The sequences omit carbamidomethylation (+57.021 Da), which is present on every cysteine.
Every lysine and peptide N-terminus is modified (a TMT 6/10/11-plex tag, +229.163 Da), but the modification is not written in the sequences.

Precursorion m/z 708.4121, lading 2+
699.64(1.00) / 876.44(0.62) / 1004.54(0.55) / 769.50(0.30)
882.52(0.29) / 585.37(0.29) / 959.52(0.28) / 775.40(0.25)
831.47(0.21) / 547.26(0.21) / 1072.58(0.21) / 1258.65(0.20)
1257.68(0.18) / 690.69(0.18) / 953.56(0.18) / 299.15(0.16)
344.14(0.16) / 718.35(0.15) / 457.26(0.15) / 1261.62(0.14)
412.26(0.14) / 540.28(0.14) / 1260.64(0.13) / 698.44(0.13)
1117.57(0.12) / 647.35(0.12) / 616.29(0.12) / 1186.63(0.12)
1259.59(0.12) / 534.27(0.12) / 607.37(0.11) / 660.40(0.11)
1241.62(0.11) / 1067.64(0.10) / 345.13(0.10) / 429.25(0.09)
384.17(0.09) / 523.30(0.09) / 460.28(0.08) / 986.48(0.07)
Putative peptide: NLQLALANSSR - firm, 99%
Modified residues: only the fixed ones | Formula: C57[13C]4H107N18[15N]O19 | Monoisotopic mass: 1414.8095 Da | Backbone bonds with an ion: 9 of 10 | From protein: DNA topoisomerase 2-binding protein 1 (TOPBP1, Q92547) | Protein positions: 870-880 | Neutral mass: 1414.810 Da
Fragment annotation:
699.64,parent-H2O(2+)
769.50,b5
882.52,b6
585.37,b3
959.52,y9
831.47,y8
1072.58,y10
953.56,b7
344.14,b1
718.35,y7
457.26,b2
698.44,b4
647.35,y6
534.27,y5
1241.62,b10
1067.64,b8
429.25,a2

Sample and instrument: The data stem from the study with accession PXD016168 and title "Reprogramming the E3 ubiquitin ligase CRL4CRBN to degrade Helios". Organism: Homo sapiens. Urea lysis, reduction/alkylation, methanol/chloroform precipitation, LysC/trypsin digestion, TMT 11-plex labelling, high-pH reversed-phase fractionation into 24 pooled fractions; nanoLC 190 min gradient on Orbitrap Fusion Lumos. The sample: run type: fraction series; strain: Jurkat; material: cells; health: T-cell acute lymphoblastic leukemia cell line; time: 4 hours; tmt channels: vehicle (DMSO) x3, ALV1 1 µM, ALV2 1 µM; fraction: 1. The protease here was trypsin. Instrument and fragmentation method: Orbitrap Fusion Lumos, CID. The fragment scans are low resolution (about ±0.5 m/z).